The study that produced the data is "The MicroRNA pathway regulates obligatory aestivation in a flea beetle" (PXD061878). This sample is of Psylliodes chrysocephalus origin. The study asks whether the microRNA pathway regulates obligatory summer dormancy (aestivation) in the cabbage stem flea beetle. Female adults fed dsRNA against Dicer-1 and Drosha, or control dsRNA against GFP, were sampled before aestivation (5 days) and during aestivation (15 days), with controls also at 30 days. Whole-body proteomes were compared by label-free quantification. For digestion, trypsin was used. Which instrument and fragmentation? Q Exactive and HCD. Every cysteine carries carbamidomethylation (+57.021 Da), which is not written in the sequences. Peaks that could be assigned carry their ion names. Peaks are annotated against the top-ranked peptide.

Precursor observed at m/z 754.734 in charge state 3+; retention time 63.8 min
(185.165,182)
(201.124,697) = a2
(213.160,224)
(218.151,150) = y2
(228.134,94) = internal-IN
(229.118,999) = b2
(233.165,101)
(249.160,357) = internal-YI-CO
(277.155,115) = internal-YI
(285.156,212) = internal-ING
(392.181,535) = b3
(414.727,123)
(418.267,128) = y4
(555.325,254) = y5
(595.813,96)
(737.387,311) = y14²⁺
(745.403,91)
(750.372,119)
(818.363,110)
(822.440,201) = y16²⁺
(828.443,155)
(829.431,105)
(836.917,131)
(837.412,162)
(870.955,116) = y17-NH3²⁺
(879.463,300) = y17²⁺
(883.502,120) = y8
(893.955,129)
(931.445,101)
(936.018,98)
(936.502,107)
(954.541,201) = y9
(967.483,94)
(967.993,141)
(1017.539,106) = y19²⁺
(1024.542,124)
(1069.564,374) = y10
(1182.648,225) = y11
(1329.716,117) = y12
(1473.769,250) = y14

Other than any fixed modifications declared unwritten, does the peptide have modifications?
No reportable modification.

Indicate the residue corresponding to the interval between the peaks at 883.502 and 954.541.
Difference 71.039, in line with alanine (A) (residue mass 71.037).

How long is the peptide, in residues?
The peptide has 21 residues.

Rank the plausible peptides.
- VEYINGLGSFLDANTIHTVAK (99%)

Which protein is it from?
thioredoxin-disulfide reductase (NADPH) (PSYICH_LOCUS8574, A0A9P0GGZ1), residues 172 to 192.

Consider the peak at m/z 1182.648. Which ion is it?
m/z 1182.648 = y11; the last 11 residues (LDANTIHTVAK), charge 1+.

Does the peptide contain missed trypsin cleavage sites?
Count: 0.